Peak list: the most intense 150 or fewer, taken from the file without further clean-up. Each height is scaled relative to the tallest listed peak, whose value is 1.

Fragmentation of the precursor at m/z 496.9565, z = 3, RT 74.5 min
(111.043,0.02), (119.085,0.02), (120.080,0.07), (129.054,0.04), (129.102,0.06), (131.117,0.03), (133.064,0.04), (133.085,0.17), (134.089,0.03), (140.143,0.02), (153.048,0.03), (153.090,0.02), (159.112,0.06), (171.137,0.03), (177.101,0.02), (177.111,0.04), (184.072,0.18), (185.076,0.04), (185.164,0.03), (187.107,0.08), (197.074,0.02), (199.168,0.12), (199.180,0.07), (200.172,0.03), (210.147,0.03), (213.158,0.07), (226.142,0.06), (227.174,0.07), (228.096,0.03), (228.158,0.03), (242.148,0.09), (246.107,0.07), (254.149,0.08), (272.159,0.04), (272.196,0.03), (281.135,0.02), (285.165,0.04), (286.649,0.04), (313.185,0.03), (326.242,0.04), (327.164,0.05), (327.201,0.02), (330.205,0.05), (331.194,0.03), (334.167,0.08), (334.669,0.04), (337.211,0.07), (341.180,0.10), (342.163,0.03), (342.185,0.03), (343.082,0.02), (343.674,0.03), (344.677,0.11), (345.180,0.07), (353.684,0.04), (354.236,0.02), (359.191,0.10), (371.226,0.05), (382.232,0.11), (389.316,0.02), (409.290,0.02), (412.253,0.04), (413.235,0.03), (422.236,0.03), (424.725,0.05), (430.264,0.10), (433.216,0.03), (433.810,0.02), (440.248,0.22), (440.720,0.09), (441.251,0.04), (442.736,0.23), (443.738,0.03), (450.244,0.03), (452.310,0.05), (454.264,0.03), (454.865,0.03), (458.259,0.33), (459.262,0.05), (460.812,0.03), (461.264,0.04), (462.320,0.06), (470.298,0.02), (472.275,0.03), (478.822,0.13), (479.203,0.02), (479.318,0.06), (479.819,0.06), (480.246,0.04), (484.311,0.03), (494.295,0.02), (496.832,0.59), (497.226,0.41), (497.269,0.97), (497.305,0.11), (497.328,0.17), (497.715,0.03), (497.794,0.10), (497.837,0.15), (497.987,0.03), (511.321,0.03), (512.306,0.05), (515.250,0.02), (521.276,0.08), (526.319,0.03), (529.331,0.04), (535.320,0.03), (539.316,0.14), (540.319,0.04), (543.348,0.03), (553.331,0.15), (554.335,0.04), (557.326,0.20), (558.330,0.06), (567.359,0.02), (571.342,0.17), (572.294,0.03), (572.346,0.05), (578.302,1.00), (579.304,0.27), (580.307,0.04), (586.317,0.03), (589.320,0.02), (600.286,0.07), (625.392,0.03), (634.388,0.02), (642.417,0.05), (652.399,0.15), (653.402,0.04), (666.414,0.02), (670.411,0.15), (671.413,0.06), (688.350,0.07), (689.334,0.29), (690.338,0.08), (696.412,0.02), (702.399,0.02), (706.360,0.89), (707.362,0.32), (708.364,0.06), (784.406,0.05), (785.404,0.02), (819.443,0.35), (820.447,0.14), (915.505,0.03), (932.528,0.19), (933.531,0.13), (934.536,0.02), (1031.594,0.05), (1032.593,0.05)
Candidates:
* VSGTLVLLQGARGFA, confident, 99%
Mods: none
Chemical formula: C67H113N19O19
Share of listed intensity explained: 50%
Backbone bonds with an ion: 8 of 14
Source protein: Monocyte differentiation antigen CD14 (CD14, P08571)
Position in protein: 361-375
Measured neutral mass: 1487.848 Da
Order not fixed by the main ion series: V1-S2, G3-L5, R12-A15
Peak annotations:
y4	450.24
y5	521.28
y6	578.30
y7	706.36
y7²⁺	353.68
y8	819.44
y9	932.53
y10	1031.59
b2	187.11
b5	458.26
b6	557.33
b7	670.41
y4-NH3	433.22
y7-NH3	689.33
y9-NH3	915.51
b4-H2O	327.16
b5-H2O	440.25
b6-H2O	539.32
b7-H2O	652.40
a2	159.11
a5	430.26
a6	529.33
a7	642.42
int. LV-CO	185.16
int. LL-CO	199.18
int. LV	213.16
int. LL	227.17
int. SGT-H2O	228.10
int. LQ	242.15
int. SGT	246.11
int. GTL-H2O	254.15
int. GTL	272.16
int. GAR	285.17
int. LVL	326.24
int. GARG	342.19
int. SGTL	359.19
int. GTLV	371.23
int. LLQG	412.25
immonium F	120.08
b5-H2O+i	441.25
b5+i	459.26
b6-H2O+i	540.32
b6+i	558.33
y6+i	579.30
y6+2i	580.31
b7-H2O+i	653.40
b7+i	671.41
y7-NH3+i	690.34
y7+i	707.36
y7+2i	708.36
y8+i	820.45
y9+i	933.53
y9+2i	934.54
y10+i	1032.59

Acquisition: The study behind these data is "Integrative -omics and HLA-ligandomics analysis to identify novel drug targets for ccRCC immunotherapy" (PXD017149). Taxon: Homo sapiens. No protease digestion was performed before the peptides were measured. Mass spectrometer: LTQ Orbitrap. Fragmentation method: HCD.